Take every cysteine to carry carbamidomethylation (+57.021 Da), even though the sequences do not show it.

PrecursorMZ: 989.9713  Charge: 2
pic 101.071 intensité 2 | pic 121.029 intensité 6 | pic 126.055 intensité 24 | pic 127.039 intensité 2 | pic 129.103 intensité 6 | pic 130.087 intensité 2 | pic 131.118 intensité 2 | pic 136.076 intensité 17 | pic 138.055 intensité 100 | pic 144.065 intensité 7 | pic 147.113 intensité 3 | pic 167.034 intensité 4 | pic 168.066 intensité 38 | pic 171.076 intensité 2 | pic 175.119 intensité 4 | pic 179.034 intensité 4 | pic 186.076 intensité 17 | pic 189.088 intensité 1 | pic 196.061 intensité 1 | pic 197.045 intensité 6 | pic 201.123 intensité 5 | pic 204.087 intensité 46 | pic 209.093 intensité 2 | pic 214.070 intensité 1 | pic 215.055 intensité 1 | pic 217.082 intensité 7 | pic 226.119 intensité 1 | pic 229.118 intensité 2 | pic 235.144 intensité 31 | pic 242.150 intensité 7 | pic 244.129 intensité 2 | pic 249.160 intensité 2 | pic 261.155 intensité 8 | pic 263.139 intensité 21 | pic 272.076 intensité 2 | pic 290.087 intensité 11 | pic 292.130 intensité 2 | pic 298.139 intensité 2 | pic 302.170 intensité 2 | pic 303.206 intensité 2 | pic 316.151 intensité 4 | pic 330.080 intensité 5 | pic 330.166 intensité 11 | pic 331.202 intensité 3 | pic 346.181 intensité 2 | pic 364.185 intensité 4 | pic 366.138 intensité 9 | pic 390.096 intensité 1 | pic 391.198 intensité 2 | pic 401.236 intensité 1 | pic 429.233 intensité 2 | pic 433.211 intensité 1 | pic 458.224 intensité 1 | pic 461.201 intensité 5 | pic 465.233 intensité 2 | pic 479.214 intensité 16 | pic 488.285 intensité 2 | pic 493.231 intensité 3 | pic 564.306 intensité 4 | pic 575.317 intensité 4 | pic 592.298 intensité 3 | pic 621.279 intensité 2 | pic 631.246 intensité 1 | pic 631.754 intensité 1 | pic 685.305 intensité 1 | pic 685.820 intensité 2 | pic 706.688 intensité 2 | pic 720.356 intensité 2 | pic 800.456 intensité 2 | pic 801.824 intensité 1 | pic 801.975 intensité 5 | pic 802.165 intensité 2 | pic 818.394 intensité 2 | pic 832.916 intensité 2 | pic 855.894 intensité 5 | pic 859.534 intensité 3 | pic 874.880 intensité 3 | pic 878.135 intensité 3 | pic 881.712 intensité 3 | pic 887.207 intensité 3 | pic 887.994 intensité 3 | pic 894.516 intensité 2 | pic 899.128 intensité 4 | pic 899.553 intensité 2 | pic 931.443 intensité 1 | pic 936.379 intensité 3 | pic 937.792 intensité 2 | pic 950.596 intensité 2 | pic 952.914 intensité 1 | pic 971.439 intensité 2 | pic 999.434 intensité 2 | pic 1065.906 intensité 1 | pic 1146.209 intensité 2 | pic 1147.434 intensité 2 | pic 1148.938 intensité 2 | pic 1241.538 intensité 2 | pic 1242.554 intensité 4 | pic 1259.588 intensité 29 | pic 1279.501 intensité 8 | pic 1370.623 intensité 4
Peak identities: y1 +K = 147.11 | y2 +N = 261.16 | y4 +NI = 488.29 | y5 +S = 575.32 | y7 +NE = 818.39 | y11 = 1259.59 | b2 +YV = 263.14 | b3 +T = 364.19 | b4 +D = 479.21 | b5 +I = 592.30 | b6 +Q = 720.36 | y1-H2O = 129.10 | y1-NH3 = 130.09 | y2-NH3 = 244.13 | y11-NH3 = 1242.55 | y12-NH3 = 1370.62 | b4-H2O = 461.20 | a2 = 235.14 | a5 = 564.31 | internal-VTD-H2O = 298.14 | internal-VTD = 316.15 | internal-TDI = 330.17 | internal-VTDI = 429.23 | internal-TDIQ = 458.22 | immonium Q = 101.07 | immonium Y = 136.08
Peptide: YVTDIQPSEQNESNINK
Posterior probability: 0.99
Formula: C83H131N23O33
Backbone bonds with an ion: 10 of 16
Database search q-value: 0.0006
Species: Homo sapiens
Measured neutral mass: 1977.928 Da
Order not fixed by the main ion series: Y1-V2, P7-Q10, N11-E12, N14-I15

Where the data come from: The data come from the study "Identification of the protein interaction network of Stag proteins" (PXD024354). The origin of the sample is Homo sapiens. Protein cleavage by trypsin. Acquisition instrument: Q Exactive. The software merged each recognised isotope cluster into one peak at charge 1.